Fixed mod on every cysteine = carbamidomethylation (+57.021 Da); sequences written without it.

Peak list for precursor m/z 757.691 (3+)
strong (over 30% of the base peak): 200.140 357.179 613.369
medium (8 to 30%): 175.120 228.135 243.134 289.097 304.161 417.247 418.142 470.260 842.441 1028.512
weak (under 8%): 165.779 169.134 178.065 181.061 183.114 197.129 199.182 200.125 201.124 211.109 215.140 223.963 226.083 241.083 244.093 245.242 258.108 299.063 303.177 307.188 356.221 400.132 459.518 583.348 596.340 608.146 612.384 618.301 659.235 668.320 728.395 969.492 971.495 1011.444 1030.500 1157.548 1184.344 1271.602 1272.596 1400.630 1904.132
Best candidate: NIELICQENEGENDPVLQ(deam)R
Assignment confidence: 99%
Modified residues: deamidation on Q18; Molecular formula: C93H151N27O37S; Theoretical neutral mass: 2270.0485 Da; Share of listed intensity explained: 87%; Bonds covered: 14 of 18; Source protein: Microtubule-associated protein RP/EB family member 1 (MAPRE1, Q15691); Location: 223-241; Measured neutral mass: 2270.051 Da; Order not shown by the fragments: N1-I2, C6-Q7, G11-E12, P15-V16
Fragment assignments: y_5 613.369, a_2 200.140, b_3 357.179, b_2 228.135, y_9 1028.512, b_4 470.260, y_7 842.441, int IE 243.134, y_3 417.247, y_1 175.120, int CQ 289.097, int CQE 418.142, y_2 304.161, b_5 583.348, y_10 1157.548, y_11 13C 1272.596, y_5-NH3 596.340, int PV-CO 169.134, int EN 244.093, y_11 1271.602, int EN-H2O 226.083, y_6 728.395, b_2-NH3 211.109, y_12 1400.630, int IE-CO 215.140, int IEL 356.221, int PV 197.129, y_5²⁺ 307.188, int QE 258.108, int CQE-H2O 400.132

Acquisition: The specimen is from Homo sapiens. Enzymatic digestion was performed using trypsin. Method used for fragmentation: HCD.